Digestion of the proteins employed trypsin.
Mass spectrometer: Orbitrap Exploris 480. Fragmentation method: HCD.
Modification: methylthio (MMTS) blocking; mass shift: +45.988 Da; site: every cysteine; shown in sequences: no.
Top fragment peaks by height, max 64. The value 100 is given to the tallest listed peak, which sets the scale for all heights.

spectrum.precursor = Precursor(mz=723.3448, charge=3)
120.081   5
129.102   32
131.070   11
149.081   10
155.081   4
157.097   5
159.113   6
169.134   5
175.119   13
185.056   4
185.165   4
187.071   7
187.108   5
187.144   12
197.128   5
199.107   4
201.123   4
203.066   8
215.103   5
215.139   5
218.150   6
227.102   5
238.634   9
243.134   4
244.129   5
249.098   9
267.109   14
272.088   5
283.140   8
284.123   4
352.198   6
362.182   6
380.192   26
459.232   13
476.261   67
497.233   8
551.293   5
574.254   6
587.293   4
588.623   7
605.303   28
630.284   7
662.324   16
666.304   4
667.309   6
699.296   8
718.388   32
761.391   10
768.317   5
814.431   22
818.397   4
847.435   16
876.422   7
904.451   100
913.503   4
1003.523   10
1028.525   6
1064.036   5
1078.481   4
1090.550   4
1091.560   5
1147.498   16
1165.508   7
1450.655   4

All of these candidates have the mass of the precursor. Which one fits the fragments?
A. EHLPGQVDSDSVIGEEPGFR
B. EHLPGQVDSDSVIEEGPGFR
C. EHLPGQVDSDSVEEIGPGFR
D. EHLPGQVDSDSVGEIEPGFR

Option D, EHLPGQVDSDSVGEIEPGFR. Matched ions (b and y): 14 for A, 13 for B, 13 for C and 17 for D.

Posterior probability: 0.99
Matched peaks:
Imm-F 120.081
int(VG-CO) 129.102
int(PG) 155.081
int(VG) 157.097
int(SV-CO) 159.113
y1 175.119
int(DS-H2O) 185.056
int(GE) 187.071
int(SV) 187.108
int(EP-CO) 199.107
int(DS) 203.066
int(VD) 215.103
int(EI-CO) 215.139
int(EP) 227.102
y4++ 238.634
int(EI) 243.134
int(SVG) 244.129
b2-H2O 249.098
b2 267.109
int(PGQ) 283.140
int(EPG) 284.123
a3 352.198
b3-H2O 362.182
b3 380.192
b4-H2O 459.232
y4 476.261
int(PGQVD) 497.233
b11-H2O++ 574.254
y5-H2O 587.293
y5 605.303
b6 662.324
y6 718.388
b7 761.391
y7 847.435
b8 876.422
y8 904.451
y9 1003.523
b10 1078.481
y10 1090.550
y10 M+1 1091.560
b11-H2O 1147.498
b11 1165.508
b14 1450.655